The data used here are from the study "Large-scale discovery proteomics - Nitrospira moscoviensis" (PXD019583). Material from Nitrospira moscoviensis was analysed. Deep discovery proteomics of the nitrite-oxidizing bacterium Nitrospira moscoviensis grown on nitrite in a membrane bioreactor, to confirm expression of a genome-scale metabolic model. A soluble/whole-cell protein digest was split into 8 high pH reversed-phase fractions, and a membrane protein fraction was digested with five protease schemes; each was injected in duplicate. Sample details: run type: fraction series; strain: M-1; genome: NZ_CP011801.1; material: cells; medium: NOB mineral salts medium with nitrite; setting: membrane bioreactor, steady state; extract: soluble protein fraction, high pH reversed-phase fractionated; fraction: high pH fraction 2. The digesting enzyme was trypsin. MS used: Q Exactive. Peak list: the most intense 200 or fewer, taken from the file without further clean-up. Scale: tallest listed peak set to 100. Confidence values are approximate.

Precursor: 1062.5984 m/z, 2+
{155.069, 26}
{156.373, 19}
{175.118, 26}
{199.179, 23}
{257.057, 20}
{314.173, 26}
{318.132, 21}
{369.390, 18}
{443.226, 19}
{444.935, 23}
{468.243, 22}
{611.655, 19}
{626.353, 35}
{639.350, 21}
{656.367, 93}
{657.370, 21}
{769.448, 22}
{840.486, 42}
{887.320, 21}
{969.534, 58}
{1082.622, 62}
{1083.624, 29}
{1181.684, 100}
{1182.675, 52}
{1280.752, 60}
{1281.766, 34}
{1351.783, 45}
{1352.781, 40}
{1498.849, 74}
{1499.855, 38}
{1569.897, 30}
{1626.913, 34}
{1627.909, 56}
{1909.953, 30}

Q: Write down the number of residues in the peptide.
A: Peptide length = 21 residues.

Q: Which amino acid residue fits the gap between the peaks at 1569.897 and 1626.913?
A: The peaks are 57.016 apart, matching glycine (G) with residue mass 57.021.

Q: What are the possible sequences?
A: LLEAAGAFAVVLEAIPAELAR (almost certain, 99%)

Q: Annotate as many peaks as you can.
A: 175.12 = y1; 199.18 = a2; 626.35 = b7; 639.35 = y6-NH3; 656.37 = y6; 657.37 = y6 13C; 769.45 = y7; 840.49 = y8; 969.53 = y9; 1082.62 = y10; 1083.62 = y10 13C; 1181.68 = y11; 1280.75 = y12; 1281.77 = y12 13C; 1351.78 = y13; 1352.78 = y13 13C; 1498.85 = y14; 1499.86 = y14 13C; 1569.90 = y15; 1626.91 = y16; 1627.91 = y16 13C